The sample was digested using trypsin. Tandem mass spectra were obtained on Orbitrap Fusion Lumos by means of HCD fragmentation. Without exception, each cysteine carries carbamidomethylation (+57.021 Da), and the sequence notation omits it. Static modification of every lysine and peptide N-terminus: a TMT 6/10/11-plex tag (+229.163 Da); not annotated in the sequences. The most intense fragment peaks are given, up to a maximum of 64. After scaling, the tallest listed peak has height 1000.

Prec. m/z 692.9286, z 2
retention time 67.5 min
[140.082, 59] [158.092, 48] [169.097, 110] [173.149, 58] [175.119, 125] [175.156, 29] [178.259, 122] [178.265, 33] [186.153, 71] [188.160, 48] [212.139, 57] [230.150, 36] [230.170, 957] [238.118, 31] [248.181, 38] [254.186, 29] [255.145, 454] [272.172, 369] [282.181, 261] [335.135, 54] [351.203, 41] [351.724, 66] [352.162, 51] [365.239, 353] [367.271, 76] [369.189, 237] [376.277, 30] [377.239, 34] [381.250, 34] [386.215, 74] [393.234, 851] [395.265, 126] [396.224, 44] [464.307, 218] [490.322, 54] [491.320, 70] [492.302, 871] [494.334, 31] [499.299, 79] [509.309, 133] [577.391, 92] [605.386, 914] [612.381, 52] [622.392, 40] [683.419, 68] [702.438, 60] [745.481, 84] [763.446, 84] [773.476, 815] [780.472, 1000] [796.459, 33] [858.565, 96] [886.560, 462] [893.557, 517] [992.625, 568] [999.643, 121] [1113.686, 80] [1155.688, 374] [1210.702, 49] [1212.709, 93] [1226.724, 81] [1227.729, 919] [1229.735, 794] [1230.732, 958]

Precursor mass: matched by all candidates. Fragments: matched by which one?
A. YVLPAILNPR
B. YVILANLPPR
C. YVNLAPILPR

Candidate A. Ion matches (b and y): 17 for A, 9 for B and 7 for C.

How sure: almost certain
What each peak is: 158.092 y1-NH3; 169.097 internal PA; 175.119 y1; 230.170 tag ion; 255.145 y2-NH3; 272.172 y2; 282.181 internal LPA; 365.239 a1; 369.189 y3-NH3; 381.250 internal VLPA; 386.215 y3; 393.234 b1; 395.265 internal LPAI; 464.307 a2; 492.302 b2; 499.299 y4; 509.309 internal PAILN; 577.391 a3; 605.386 b3; 612.381 y5; 683.419 y6; 702.438 b4; 745.481 a5; 763.446 y7-NH3; 773.476 b5; 780.472 y7; 858.565 a6; 886.560 b6; 893.557 y8; 992.625 y9; 999.643 b7; 1113.686 b8